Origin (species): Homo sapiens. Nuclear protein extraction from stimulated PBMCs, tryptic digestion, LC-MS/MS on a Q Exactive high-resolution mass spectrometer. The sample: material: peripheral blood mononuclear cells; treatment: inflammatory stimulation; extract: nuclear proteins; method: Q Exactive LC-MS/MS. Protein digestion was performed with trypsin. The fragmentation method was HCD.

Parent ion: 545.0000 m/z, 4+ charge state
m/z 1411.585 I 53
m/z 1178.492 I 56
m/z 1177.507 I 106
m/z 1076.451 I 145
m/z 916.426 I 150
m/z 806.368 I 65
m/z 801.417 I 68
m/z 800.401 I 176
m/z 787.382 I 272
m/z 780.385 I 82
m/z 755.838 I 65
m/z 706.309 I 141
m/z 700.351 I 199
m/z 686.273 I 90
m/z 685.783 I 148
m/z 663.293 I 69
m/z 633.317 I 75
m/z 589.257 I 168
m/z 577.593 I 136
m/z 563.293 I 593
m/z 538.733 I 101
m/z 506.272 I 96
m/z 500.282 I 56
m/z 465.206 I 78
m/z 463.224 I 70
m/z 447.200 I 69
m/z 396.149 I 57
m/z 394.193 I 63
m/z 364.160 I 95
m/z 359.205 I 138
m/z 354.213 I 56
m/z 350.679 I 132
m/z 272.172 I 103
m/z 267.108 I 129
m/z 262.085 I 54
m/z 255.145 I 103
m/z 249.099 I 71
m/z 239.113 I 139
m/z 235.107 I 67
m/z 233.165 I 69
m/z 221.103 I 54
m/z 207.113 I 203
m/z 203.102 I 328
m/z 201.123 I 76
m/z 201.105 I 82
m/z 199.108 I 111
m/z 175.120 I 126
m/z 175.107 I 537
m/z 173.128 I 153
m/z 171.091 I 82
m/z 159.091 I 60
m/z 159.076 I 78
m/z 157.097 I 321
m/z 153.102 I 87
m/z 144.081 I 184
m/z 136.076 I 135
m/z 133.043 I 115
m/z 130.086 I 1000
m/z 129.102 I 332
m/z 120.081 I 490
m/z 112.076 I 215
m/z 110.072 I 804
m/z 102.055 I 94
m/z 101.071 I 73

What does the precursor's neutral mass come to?
2175.971 Da. Working: subtract the proton mass 1.00728 from the m/z, then multiply by 4.

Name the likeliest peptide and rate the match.
TTPEHTVSFTC[+57.0215]ESHGFSPR (confidence 99%)

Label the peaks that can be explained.
175.12 [y(1)]; 272.17 [y(2)]; 359.21 [y(3)]; 506.27 [y(4)]; 563.29 [y(5)]; 700.35 [y(6)]; 350.68 [y(6)++]; 787.38 [y(7)]; 394.19 [y(7)++]; 916.43 [y(8)]; 1076.45 [y(9)]; 538.73 [y(9)++]; 1177.51 [y(10)]; 589.26 [y(10)++]; 706.31 [y(12)++]; 755.84 [y(13)++]; 806.37 [y(14)++]; 203.10 [b(2)]; 255.15 [y(2)-NH3]; 175.11 [a(2)]; 173.13 [internal TV-CO]; 199.11 [internal TP]; 201.12 [internal TV]; 207.11 [internal SF-CO]; 221.10 [internal HT-H2O]; 235.11 [internal SF]; 239.11 [internal HT]; 249.10 [internal EH-H2O]; 262.09 [internal TC[+57.0215]]; 267.11 [internal EH]; 364.16 [internal PEH]; 465.21 [internal TPEH]; 102.06 [immonium E]; 110.07 [immonium H]; 120.08 [immonium F]; 133.04 [immonium C(cam)]

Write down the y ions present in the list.
y1, y2, y3, y4, y5, y6, y7, y8, y9, y10, y12, y13 and y14.

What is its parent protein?
Signal-regulatory protein gamma (SIRPG, Q9P1W8), residues 158 to 176.

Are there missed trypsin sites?
None were missed.